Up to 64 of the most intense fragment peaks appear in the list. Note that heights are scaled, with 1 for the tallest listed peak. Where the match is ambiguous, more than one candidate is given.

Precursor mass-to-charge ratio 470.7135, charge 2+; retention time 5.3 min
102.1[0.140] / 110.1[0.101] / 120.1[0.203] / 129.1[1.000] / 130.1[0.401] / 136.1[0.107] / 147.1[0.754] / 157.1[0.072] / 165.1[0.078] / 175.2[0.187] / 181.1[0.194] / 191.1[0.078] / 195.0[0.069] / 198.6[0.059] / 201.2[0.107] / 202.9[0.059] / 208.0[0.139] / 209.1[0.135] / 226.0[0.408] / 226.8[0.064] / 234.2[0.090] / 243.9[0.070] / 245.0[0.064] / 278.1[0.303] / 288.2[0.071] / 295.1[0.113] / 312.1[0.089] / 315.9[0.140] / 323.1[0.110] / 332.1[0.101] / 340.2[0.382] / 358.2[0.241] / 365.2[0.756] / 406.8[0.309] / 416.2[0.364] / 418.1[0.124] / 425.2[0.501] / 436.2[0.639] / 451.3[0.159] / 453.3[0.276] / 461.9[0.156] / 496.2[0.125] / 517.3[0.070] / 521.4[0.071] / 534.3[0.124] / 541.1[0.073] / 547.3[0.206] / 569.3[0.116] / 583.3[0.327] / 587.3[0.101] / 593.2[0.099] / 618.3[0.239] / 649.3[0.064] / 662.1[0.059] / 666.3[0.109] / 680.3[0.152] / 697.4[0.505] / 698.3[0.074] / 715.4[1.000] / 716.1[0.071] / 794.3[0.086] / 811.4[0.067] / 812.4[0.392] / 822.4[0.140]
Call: ENNFASMK
Estimated confidence: 99%
Modified residues: none; Calculated monoisotopic mass: 939.4120 Da; Precursor mass error: +0.5 ppm; Matched intensity: 45%; Bond coverage: 7 of 7; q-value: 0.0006; Measured neutral mass: 939.412 Da; Order not shown by the fragments: none
Identified fragments:
102.1  a1
120.1  Imm-F
129.1  y1-H2O
147.1  y1
226.0  b2-H2O
278.1  y2
340.2  b3-H2O
358.2  b3
365.2  y3
436.2  y4
461.9  parent-H2O^2
583.3  y5
680.3  y6-NH3
697.4  y6
698.3  y6 iso1
794.3  b7
811.4  y7

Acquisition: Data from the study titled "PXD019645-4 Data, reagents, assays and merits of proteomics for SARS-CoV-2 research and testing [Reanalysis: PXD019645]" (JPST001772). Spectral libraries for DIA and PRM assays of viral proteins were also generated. Protein cleavage by trypsin. Instrument of acquisition: Orbitrap Fusion Lumos. MS2 resolution: low (0.5 m/z tolerance).